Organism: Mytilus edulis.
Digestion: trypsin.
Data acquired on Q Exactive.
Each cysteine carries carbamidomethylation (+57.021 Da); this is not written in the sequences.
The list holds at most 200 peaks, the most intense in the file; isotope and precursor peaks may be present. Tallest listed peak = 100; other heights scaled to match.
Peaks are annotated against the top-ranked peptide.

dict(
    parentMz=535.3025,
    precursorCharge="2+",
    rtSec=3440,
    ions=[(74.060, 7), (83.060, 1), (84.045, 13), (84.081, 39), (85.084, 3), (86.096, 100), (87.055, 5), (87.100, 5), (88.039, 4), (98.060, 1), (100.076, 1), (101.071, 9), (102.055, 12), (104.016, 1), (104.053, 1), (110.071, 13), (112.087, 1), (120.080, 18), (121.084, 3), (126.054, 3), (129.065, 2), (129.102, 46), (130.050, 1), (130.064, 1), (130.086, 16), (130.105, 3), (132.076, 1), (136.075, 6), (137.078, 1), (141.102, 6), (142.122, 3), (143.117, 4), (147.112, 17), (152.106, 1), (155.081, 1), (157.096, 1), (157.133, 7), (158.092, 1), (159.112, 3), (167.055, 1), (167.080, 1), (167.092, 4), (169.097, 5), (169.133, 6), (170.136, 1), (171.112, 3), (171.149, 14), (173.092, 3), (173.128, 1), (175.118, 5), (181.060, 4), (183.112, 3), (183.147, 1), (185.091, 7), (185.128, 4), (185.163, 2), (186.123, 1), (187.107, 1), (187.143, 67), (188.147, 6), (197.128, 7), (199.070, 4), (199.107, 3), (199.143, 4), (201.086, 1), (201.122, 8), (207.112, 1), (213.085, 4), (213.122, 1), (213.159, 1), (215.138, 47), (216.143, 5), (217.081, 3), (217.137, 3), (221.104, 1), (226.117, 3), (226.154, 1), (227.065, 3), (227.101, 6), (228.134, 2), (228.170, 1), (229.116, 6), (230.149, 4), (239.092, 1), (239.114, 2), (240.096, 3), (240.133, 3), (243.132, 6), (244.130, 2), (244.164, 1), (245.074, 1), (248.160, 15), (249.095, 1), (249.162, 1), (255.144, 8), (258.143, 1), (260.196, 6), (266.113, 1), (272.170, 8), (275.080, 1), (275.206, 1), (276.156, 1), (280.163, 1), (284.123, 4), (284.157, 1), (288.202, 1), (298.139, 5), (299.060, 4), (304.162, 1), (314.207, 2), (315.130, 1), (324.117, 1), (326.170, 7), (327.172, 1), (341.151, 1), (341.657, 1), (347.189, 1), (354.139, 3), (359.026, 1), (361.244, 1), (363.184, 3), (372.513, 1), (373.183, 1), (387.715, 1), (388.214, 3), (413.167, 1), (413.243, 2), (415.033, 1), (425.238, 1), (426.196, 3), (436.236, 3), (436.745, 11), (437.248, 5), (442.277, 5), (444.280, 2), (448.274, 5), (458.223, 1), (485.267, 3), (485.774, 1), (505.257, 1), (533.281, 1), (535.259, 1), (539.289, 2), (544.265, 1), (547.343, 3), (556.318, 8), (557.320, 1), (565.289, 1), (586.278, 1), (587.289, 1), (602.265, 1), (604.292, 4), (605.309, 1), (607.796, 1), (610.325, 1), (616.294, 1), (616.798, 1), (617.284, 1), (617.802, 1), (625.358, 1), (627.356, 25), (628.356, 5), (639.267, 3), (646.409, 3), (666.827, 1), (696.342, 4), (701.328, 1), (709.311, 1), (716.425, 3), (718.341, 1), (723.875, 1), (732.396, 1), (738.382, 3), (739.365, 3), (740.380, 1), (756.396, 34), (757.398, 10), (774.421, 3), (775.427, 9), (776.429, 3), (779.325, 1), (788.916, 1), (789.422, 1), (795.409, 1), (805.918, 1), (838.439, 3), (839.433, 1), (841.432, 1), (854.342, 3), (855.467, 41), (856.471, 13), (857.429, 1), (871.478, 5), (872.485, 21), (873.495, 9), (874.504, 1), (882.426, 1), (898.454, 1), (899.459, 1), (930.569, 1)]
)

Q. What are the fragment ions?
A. y1 175.118; y2 272.170; y4 442.277; y5 556.318; y6 627.356; y7 756.396; y8 855.467; b2 215.138; b3 314.207; y1-17 158.092; y2-17 255.144; y5-17 539.289; y7-18 738.382; y7-17 739.365; y8-17 838.439; b2-18 197.128; b4-18 425.238; a1 74.060; a2 187.143; internal GL-28 143.117; internal GL 171.112; internal EA-28 173.092; internal LV-28 185.163; internal EA 201.086; internal VE-28 201.122; internal LV 213.159; internal VE 229.116; internal EAN 315.130; imm. E-18 84.045; imm. L/I 86.096; imm. N 87.055; imm. E 102.055; imm. R-17 112.087; imm. L/I isotope 87.100; a2 isotope 188.147; b2 isotope 216.143; y5 isotope 557.320; y6 isotope 628.356; y7 isotope 757.398; y8 isotope 856.471

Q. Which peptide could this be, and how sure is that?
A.
* TLVEANGLPR	0.99

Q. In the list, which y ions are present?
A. y1, y2, y4, y5, y6, y7 and y8.